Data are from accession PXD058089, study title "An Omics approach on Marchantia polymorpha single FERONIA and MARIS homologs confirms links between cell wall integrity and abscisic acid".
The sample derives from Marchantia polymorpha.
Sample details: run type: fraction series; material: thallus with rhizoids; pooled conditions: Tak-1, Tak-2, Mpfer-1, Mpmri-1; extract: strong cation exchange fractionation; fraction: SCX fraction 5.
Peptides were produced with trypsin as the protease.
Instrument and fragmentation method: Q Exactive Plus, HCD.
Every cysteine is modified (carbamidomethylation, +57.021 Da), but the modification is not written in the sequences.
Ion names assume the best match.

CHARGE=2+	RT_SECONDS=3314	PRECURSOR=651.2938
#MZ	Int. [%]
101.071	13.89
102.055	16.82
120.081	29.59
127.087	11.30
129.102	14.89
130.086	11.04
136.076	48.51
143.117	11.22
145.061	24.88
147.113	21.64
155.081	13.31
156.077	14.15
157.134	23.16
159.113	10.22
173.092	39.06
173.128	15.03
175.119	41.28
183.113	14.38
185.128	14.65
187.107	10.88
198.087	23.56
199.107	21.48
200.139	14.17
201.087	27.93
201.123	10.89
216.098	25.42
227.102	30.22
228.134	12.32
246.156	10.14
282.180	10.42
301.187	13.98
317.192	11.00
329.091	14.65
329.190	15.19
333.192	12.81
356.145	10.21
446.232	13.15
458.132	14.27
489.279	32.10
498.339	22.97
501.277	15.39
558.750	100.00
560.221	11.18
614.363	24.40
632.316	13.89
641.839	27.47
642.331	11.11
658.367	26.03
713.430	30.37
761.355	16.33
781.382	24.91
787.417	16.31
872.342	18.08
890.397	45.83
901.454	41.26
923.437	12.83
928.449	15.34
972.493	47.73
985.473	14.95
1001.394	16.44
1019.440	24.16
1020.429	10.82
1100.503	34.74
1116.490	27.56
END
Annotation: imm E = 102.055, y1-H2O = 129.102, y1-NH3 = 130.086, imm Y = 136.076, b2 = 145.061, y1 = 147.113, b3-H2O = 198.087, b3 = 216.098, y2 = 333.192, y7 = 923.437
Proposed sequence: SGAYNM(+15.99)ESLWK
Confidence in the match: 0.90
Next best: n/a
Mods: oxidation on M6; Elemental formula: C57H84N14O19S; Error: -2.1 ppm; Bond coverage: 5 of 10; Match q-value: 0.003; Order not shown by the fragments: S1-G2, N5-L9
Probably mixed in: QGCEIVIATPGR, 2+, precursor 650.84. Ions: y1 = 175.119, y3 = 329.190, y5 = 501.277, y6 = 614.363, y7 = 713.430